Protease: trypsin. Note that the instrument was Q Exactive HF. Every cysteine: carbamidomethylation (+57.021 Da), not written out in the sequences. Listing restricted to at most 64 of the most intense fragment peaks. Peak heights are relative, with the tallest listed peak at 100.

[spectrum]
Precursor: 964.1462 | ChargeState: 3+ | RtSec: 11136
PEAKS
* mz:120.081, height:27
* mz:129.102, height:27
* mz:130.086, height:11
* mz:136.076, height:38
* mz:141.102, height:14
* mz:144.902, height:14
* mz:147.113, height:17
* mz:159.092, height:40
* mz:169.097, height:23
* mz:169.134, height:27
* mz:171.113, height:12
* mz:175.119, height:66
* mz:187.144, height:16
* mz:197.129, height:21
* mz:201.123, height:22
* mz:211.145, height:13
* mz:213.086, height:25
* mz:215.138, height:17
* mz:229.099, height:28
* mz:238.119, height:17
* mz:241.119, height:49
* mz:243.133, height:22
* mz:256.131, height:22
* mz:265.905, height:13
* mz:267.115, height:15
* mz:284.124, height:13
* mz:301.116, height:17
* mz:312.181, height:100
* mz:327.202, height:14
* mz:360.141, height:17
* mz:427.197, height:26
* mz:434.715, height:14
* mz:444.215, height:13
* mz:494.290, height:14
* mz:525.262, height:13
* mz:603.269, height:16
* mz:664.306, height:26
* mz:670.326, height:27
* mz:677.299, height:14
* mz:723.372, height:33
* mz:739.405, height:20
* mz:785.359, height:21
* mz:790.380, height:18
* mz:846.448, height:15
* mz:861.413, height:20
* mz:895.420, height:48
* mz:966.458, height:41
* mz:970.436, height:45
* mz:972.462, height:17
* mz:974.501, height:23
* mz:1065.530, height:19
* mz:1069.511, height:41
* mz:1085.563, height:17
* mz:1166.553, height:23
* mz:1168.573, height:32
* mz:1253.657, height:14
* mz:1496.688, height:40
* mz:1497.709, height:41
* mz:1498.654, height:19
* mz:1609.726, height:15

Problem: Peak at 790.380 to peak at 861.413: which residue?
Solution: Gap: 71.033 | Match: alanine (A) | Residue mass: 71.037

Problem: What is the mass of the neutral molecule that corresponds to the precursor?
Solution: 2889.417 Da. Working: subtract the proton mass 1.00728 from the m/z, then multiply by 3.

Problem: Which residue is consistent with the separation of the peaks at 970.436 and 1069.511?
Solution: The gap amounts to 99.075; the matching residue is valine (V) at residue mass 99.068.

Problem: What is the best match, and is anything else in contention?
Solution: DRPMAVDGQVVILPMMYLALSYDHR
Confidence: very likely, 90%

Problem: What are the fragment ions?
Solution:
- y1, 175.119
- y2, 312.181
- y3, 427.197
- y5, 677.299
- y6, 790.380
- y7, 861.413
- y8, 974.501
- y12, 1496.688
- b6, 670.326
- b7, 785.359
- b9, 970.436
- b10, 1069.511
- b11, 1168.573
- int(QVV), 327.202
- int(PMM), 360.141
- Y immonium, 136.076